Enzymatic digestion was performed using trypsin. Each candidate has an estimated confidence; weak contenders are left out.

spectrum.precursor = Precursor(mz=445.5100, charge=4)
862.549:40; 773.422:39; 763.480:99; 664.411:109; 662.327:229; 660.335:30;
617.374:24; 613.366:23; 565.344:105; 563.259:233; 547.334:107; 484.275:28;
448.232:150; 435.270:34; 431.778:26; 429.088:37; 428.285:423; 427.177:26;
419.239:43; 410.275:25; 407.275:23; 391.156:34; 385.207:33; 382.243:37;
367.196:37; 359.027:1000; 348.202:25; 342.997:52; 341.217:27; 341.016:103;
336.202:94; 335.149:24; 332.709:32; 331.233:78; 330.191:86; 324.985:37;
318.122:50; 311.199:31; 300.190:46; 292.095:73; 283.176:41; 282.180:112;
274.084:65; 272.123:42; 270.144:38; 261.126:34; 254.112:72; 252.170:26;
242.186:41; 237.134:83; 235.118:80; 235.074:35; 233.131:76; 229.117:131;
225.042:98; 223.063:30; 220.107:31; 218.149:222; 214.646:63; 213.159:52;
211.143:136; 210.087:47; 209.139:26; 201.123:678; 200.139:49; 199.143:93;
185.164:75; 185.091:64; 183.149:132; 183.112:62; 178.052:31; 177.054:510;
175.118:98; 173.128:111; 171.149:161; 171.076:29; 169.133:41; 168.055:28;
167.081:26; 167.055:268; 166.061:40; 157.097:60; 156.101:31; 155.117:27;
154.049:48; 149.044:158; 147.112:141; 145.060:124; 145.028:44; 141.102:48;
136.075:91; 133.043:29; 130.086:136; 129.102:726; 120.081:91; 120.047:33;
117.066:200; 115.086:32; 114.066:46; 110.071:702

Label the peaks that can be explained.
m/z 147.112: y1+ +K
m/z 218.149: y2+ +A
m/z 331.233: y3+ +L
m/z 428.285: y4+ +P
m/z 214.646: y4++
m/z 565.344: y5+ +H
m/z 283.176: y5++
m/z 664.411: y6+ +V
m/z 332.709: y6++
m/z 763.480: y7+ +V
m/z 382.243: y7++
m/z 862.549: y8+ +V
m/z 431.778: y8++
m/z 145.060: b2+ +GS
m/z 292.095: b3+ +M[Oxidation]
m/z 129.102: y1-H2O+
m/z 130.086: y1-NH3+
m/z 200.139: y2-H2O+
m/z 201.123: y2-NH3+
m/z 410.275: y4-H2O+
m/z 274.084: b3-H2O+
m/z 117.066: a2+
m/z 254.112: internal PSS-H2O
m/z 272.123: internal PSS
m/z 282.180: internal PLA
m/z 300.190: internal SLV
m/z 336.202: internal VVH
m/z 348.202: internal HPL
m/z 385.207: internal PSSL
m/z 419.239: internal HPLA
m/z 435.270: internal VVVH
m/z 484.275: internal PSSLV
m/z 110.071: Imm-H

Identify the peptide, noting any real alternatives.
GSM[Oxidation]LKPSSLVVVHPLAK (high)